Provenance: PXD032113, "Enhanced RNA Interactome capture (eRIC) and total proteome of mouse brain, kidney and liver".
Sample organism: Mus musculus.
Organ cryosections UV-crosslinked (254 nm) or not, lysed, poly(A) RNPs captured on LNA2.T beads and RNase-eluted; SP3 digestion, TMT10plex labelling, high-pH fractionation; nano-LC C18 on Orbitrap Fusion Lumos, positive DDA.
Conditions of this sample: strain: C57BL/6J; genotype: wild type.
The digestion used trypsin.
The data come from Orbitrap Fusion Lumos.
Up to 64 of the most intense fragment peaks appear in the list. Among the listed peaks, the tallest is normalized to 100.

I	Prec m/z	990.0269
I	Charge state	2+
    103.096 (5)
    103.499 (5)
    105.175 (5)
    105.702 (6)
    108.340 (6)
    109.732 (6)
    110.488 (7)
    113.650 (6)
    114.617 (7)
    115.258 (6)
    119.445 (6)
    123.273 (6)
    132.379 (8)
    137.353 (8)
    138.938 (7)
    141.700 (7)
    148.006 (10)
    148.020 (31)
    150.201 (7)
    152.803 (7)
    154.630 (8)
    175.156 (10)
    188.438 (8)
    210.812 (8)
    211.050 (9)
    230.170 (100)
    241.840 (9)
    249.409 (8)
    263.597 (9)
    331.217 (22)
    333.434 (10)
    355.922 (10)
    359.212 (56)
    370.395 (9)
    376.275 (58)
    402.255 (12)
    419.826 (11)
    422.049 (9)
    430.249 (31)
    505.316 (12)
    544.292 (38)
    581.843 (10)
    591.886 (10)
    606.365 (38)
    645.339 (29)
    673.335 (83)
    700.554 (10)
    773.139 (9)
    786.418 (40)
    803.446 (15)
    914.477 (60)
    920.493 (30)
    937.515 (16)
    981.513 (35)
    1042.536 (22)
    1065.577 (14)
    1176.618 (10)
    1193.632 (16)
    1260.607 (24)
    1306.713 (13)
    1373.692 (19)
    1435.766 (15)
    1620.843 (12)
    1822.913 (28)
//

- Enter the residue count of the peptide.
  The peptide has 12 residues.

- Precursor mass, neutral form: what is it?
  Mass (neutral) 1978.039 Da, computed as (m/z − 1.00728) × 2.

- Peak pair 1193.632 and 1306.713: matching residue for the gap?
  The interval measures 113.081 and matches leucine or isoleucine (L/I), residue mass 113.084.

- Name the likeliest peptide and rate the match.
  [+229.1629]-EANELQQW[+31.9898]ITEK[+229.1629] (confidence 0.90)

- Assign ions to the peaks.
  cleaved tag (230.170) | b4 (673.335) | b6 (914.477) | y1 (376.275) | b1 (359.212) | b5 (786.418) | y3 (606.365) | b3 (544.292) | precursor-NH3++ (981.513) | b2 (430.249) | y5-NH3 (920.493) | a4 (645.339) | b8 (1260.607) | a1 (331.217) | b7 (1042.536) | b9 (1373.692) | y5 (937.515) | y7 (1193.632) | y9 (1435.766) | y6 (1065.577) | y8 (1306.713) | y2 (505.316) | a2 (402.255) | y11 (1620.843) | y7-NH3 (1176.618)

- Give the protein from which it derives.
  Spectrin alpha chain, non-erythrocytic 1 (Sptan1, P16546), residues 1099 to 1110.

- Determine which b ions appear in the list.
  b1, b2, b3, b4, b5, b6, b7, b8 and b9.